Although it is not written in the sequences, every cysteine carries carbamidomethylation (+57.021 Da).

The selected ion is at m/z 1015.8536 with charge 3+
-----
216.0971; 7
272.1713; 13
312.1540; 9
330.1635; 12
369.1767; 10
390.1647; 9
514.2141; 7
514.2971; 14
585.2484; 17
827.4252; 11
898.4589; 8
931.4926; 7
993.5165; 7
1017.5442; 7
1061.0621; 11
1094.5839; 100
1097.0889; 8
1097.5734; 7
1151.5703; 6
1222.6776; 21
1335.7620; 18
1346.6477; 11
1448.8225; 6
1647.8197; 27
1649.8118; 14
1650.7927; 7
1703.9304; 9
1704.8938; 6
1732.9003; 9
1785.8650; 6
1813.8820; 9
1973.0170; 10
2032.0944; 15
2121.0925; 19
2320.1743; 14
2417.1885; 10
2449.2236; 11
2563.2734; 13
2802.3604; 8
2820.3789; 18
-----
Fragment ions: 1647.8197 [y13]; 2417.1885 [y20]; 312.1540 [b3-NH3]
Best match: LSQADITVFTALHPLFTHVYEENDRK selected as M+1
Certainty: 30%
Alternative assignments: LSQ(deam)ADITVFTALHPLFTHVYEENDRK (confidence 20%)
Observed mass: 3044.539 Da (M+1 peak)

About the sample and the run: Sample: Schistosoma mansoni. Recorded for this sample: material: male head; time: adult, 45 days after mouse infection; sex: male. For digestion, trypsin was used.